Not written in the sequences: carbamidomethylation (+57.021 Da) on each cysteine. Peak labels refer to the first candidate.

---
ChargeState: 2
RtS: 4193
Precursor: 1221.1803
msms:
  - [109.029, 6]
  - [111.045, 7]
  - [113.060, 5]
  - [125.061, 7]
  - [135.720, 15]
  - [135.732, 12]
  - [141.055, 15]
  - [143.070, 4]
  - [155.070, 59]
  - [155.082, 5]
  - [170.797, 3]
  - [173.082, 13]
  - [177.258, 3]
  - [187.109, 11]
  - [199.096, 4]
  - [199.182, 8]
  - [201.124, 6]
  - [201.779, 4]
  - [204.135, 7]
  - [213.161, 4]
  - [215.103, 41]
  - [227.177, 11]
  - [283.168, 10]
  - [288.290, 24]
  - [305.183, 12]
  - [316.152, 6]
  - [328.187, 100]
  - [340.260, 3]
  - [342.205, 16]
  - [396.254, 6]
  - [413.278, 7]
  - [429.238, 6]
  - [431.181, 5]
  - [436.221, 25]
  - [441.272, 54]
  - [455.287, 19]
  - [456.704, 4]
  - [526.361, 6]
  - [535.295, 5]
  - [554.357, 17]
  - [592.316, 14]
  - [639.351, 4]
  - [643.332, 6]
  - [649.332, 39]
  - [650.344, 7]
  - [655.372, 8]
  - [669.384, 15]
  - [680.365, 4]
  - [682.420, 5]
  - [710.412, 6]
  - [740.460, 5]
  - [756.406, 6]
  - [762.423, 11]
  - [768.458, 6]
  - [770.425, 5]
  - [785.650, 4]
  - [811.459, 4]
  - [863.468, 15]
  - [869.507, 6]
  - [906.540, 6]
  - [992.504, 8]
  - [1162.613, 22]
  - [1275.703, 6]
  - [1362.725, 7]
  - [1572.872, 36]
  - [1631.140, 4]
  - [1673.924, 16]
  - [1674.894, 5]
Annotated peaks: none made
Top hit: unassigned
Measured neutral mass: 2440.346 Da

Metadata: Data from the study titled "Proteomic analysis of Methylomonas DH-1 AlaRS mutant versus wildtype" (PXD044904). The analysed material came from Methylomonas sp. The digest was prepared with trypsin. Spectra were acquired by HCD fragmentation; the instrument was Q Exactive Plus.